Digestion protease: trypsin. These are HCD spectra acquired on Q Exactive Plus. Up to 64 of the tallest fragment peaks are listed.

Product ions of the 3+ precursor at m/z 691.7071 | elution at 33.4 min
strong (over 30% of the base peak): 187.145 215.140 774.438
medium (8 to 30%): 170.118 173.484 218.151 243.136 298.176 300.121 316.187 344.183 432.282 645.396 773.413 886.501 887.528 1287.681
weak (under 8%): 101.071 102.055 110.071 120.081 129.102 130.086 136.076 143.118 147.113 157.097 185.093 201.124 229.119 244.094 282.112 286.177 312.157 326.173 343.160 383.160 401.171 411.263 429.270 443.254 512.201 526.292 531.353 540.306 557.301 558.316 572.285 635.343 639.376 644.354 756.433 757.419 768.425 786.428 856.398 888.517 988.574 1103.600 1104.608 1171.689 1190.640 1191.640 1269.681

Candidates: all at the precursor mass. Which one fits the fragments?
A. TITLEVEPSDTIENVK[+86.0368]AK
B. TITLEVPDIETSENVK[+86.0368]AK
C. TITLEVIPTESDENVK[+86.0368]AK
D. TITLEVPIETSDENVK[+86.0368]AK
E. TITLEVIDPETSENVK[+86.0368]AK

A
Counting the matched b and y ions gives 17 for A, 10 for B, 10 for C, 10 for D and 10 for E.

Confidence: very likely
Annotation: a2 187.145, y6 774.438, b2 215.140, y3 432.282, y5 645.396, internal TLE 344.183, b3 316.187, y7 887.528, b3-H2O 298.176, internal LE 243.136, y2 218.151, y11 1287.681, internal PSD 300.121, y1 147.113, b4-H2O 411.263, b5 558.316, b5-H2O 540.306, y6-H2O 756.433, y1-H2O 129.102, y8 988.574, internal PSDT 401.171, y11-H2O^2 635.343, y4 531.353, immonium E 102.055, internal EV 229.119, y11^2 644.354, internal TLEV 443.254, b4 429.270, y2-NH3 201.124, internal PS 185.093, internal EN 244.094, internal PS-CO 157.097, y10 M+1 1191.640, y10 1190.640, internal K[+86.0368]A 286.177, y1-NH3 130.086, internal VEP 326.173, y9 M+1 1104.608, y9 1103.600, b6-H2O 639.376, internal ENV 343.160, b7-H2O 768.425, y11-H2O 1269.681, b7 786.428, y6-NH3 757.419, internal PSD-H2O 282.112